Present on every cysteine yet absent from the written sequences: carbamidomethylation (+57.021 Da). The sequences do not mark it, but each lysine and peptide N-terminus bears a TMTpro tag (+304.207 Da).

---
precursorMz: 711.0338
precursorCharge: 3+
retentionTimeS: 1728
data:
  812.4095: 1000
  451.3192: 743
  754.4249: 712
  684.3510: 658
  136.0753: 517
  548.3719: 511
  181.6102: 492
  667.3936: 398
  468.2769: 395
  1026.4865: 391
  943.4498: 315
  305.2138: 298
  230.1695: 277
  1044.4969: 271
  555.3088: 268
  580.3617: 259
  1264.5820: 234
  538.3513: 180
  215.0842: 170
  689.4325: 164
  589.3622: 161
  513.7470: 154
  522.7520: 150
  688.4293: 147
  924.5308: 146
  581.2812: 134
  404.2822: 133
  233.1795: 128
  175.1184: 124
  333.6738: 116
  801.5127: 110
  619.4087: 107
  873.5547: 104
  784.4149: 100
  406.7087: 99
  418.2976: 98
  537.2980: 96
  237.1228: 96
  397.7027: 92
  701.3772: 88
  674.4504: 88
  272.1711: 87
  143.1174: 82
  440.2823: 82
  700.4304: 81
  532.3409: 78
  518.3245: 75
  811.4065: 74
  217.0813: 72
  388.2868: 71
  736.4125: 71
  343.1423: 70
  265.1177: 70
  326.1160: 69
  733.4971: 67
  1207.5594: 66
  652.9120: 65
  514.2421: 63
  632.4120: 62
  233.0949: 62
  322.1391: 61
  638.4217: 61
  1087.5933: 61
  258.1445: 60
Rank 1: YSEQMTYGISSEK
ID confidence: 99%
Modified residues: only the fixed ones
Molecular formula: C81[13C]14H149N17[15N]4O31S
Calculated monoisotopic mass: 2130.0800 Da
Error: -0.2 ppm
Explained intensity: 62%
Backbone bonds with an ion: 12 of 12
Species: Homo sapiens
Measured neutral mass: 2130.080 Da
Assigned peaks:
y1	451.3192
y2	580.3617
y3	667.3936
y4	754.4249
y6	924.5308
y7	1087.5933
b1	468.2769
b2	555.3088
b3	684.3510
b4	812.4095
b5	943.4498
b6	1044.4969
b7	1207.5594
b8	1264.5820
y4-H2O	736.4125
b2-H2O	537.2980
b6-H2O	1026.4865
a1	440.2823
a4	784.4149
internal MT-H2O	215.0842
internal SE	217.0813
internal MT	233.0949
internal TY-CO	237.1228
internal GIS	258.1445
internal TY	265.1177
internal TYG	322.1391
imm(Y)	136.0753
tag ion	305.2138

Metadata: Organism(s): Homo sapiens. Urea lysis, reduction and alkylation, chloroform-methanol precipitation, LysC/trypsin digestion, TMT labelling, basic pH reversed-phase fractionation (96 concatenated to 24, 12 analysed), LC-MS/MS on Orbitrap Eclipse. Sample conditions: material: Merkel cell carcinoma cells. For digestion, trypsin was used. Instrument: Orbitrap Eclipse; fragmentation: HCD.